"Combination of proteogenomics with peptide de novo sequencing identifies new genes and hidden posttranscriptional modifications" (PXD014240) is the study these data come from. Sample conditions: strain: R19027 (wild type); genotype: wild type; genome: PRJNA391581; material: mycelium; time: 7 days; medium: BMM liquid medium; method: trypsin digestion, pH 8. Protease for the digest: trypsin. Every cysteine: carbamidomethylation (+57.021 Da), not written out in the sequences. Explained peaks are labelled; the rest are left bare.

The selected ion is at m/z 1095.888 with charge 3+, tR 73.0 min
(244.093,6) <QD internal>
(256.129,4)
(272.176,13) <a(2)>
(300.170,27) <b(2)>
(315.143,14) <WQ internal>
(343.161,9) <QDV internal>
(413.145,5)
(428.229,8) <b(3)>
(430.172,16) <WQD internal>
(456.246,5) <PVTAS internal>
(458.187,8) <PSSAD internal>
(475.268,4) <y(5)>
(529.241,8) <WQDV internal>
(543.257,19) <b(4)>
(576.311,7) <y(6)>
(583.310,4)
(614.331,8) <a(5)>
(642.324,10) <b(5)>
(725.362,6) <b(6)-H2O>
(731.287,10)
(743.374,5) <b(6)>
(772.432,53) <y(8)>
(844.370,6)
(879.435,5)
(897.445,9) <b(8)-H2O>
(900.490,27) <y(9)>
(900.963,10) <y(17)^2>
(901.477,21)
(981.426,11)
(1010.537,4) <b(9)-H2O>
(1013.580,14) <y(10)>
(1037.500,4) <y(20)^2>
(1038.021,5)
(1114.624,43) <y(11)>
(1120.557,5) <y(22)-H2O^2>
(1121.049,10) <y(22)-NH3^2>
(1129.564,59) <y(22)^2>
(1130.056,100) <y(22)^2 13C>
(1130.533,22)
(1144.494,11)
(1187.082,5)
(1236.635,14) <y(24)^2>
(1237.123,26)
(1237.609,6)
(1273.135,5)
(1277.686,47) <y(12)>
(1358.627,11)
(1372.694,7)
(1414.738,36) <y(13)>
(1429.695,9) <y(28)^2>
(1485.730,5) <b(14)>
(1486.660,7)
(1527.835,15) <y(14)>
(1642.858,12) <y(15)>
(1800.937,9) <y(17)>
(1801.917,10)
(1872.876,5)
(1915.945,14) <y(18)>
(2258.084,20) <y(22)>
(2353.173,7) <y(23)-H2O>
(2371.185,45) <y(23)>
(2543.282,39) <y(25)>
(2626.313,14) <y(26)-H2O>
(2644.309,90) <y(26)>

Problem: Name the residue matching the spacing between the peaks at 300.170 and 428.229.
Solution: Peak-to-peak difference 128.059; matches glutamine (Q), residue mass 128.059.

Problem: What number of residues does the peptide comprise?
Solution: It contains 31 residues.

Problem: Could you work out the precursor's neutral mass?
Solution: 3284.642 Da. Working: subtract the proton mass 1.00728 from the m/z, then multiply by 3.

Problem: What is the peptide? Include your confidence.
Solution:
1) IWQDVTATLPSSADGTDLHYTIQPVTASAAR [high]

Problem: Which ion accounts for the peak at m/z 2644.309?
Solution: The ion y(26) accounts for m/z 2644.309: the last 26 residues (TATLPSSADGTDLHYTIQPVTASAAR), charge 1+.

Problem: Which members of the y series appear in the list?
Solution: y5, y6, y8, y9, y10, y11, y12, y13, y14, y15, y17, y18, y20, y22, y23, y24, y25, y26 and y28.

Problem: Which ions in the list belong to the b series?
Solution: b2, b3, b4, b5, b6 and b14.

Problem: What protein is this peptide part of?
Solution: FAD-binding PCMH-type domain-containing protein (SMACR_08600, A0A8S8ZRG8), residues 374 to 404.